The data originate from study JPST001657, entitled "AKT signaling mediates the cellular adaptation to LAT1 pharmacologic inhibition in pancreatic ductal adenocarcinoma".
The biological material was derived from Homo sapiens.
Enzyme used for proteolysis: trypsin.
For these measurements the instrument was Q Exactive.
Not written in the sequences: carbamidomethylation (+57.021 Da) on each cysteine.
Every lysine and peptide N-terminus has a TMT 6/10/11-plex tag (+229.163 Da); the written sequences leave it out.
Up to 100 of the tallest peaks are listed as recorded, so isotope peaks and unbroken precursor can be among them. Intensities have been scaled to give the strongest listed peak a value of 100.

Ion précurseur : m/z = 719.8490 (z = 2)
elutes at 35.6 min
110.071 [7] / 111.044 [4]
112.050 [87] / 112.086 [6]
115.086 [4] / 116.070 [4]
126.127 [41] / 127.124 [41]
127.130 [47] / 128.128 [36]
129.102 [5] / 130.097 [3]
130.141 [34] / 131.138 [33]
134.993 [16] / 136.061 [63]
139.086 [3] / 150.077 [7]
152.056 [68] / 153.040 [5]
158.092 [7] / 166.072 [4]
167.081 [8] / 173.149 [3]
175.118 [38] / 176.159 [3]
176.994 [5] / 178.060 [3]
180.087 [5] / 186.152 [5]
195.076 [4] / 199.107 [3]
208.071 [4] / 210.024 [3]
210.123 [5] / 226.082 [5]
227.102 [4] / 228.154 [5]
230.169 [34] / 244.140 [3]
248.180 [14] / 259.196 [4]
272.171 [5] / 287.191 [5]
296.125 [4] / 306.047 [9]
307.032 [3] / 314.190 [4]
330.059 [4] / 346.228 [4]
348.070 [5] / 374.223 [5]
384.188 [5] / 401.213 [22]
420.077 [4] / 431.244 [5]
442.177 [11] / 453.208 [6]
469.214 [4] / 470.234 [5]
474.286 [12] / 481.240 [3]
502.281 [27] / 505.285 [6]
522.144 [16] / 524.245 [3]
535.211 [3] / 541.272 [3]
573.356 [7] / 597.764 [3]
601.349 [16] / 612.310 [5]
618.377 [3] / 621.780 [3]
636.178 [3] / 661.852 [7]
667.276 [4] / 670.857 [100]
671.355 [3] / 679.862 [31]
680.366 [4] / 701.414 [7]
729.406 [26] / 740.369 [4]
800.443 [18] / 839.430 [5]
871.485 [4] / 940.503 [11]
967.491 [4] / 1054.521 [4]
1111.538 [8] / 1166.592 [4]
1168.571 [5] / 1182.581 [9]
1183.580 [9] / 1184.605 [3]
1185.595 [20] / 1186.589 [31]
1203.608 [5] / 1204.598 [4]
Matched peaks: 670.857 parent-H3PO4(2+), 127.130 reporter ion, 126.127 reporter ion, 127.124 reporter ion, 175.118 y(1), 128.128 reporter ion, 130.141 reporter ion, 230.169 tag ion, 131.138 reporter ion, 502.281 b(4), 729.406 b(6), 401.213 y(3), 800.443 b(7), 601.349 b(5), 474.286 a(4), 940.503 b(9)-H3PO4, 158.092 y(1)-NH3, 573.356 a(5), 701.414 a(6), 112.086 imm. R-NH3, 287.191 b(1), 470.234 y(4)-H3PO4, 384.188 y(3)-NH3, 374.223 b(2), 612.310 y(6)-H3PO4, 431.244 b(3), 839.430 y(8)-H3PO4, 469.214 y(8)(2+), 740.369 y(7)-H3PO4, 1054.521 y(11)-H3PO4, 967.491 y(10)-H3PO4, 1166.592 b(11)-H3PO4, 259.196 a(1), 871.485 b(8), 346.228 a(2), 541.272 y(5)-H3PO4, 671.355 parent-H3PO4(2+)+i
Proposed peptides:
* GSGAVQAAS(+79.97)PER (firm, 99%)
Mods: phosphorylation on S9; Theoretical neutral mass: 1437.6816 Da; Mass error: +1.3 ppm; Matched intensity: 52%; Protein's organism: Homo sapiens; Measured neutral mass: 1437.683 Da; Order not fixed by the main ion series: P10-E11